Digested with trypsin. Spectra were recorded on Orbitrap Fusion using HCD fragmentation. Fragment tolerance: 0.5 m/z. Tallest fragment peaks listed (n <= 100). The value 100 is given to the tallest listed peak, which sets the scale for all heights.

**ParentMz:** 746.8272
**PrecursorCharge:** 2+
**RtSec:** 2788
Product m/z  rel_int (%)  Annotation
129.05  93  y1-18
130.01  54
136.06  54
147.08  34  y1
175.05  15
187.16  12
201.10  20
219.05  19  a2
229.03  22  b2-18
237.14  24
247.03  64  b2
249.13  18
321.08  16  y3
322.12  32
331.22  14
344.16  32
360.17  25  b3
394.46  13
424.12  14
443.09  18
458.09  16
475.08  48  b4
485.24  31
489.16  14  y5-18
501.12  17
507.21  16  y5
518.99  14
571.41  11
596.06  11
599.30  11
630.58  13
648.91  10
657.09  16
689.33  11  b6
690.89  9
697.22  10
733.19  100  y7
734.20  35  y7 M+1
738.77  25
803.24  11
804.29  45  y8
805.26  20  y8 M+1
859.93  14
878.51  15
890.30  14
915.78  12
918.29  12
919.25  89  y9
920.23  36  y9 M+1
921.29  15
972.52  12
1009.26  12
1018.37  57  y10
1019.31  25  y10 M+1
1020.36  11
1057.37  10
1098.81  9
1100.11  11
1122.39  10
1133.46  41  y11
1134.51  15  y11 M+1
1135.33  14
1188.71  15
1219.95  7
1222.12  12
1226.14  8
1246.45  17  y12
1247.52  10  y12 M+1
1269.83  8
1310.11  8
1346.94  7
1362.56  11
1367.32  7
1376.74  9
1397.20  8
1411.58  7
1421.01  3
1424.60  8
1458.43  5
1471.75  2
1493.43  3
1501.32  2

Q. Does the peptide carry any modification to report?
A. No reportable modification.

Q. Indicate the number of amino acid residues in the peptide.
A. 14 amino acid residues.

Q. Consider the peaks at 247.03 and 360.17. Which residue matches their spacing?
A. The gap equals 113.14 and corresponds to leucine or isoleucine (L/I), which has a residue mass of 113.08.

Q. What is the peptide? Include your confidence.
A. MDLDVDAPEGESSK (secure)

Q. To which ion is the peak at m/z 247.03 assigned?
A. The peak at m/z 247.03 is the ion b2, which here means the first 2 residues (MD), charge 1+.

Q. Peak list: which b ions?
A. b2, b3, b4 and b6.

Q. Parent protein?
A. Protein LLP homolog (llph, Q7ZY35), residues 60 to 73; number of other genes with the same peptide: 1.

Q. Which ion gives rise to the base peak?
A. m/z 733.19 is labelled y7, which refers to the last 7 residues (PEGESSK), charge 1+.